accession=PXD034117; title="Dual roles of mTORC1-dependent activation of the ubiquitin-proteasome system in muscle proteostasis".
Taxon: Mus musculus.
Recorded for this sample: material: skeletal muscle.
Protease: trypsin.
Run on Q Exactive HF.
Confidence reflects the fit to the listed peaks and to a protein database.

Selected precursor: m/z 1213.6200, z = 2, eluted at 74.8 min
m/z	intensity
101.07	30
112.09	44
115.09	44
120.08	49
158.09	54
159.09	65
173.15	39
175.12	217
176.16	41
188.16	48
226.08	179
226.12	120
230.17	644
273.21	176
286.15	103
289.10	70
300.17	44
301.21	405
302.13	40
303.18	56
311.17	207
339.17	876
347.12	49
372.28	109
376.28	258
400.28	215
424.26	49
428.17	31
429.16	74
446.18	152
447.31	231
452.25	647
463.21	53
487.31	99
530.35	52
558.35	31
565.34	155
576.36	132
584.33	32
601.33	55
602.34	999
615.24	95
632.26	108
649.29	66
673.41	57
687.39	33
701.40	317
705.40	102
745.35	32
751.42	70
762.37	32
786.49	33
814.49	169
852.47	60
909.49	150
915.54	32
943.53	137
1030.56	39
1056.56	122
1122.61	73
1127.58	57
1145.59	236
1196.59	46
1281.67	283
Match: (tmt)-AVSDVLESDPQFGFEEAK(tmt)
How sure: 90%
Modifications: a TMT 6/10/11-plex tag on the N-terminus and a TMT 6/10/11-plex tag on K18
Formula: C103[13C]8H170N22[15N]2O36
Calculated monoisotopic mass: 2425.2419 Da
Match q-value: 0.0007
Protein match: 4'-phosphopantetheine phosphatase (Pank4, Q80YV4)
Position in protein: 573-590
Organism: Mus musculus
Measured neutral mass: 2425.225 Da
What each peak is: 376.28: y1 | 447.31: y2 | 576.36: y3 | 705.40: y4 | 852.47: y5 | 909.49: y6 | 1056.56: y7 | 1281.67: y9 | 301.21: b1 | 400.28: b2 | 487.31: b3 | 602.34: b4 | 701.40: b5 | 814.49: b6 | 943.53: b7 | 1030.56: b8 | 1145.59: b9 | 558.35: y3-18 | 687.39: y4-18 | 584.33: b4-18 | 1127.58: b9-18 | 273.21: a1 | 372.28: a2 | 673.41: a5 | 786.49: a6 | 915.54: a7 | 226.12: PQ internal | 302.13: VSD internal | 101.07: imm Q | 120.08: imm F | 230.17: intact tag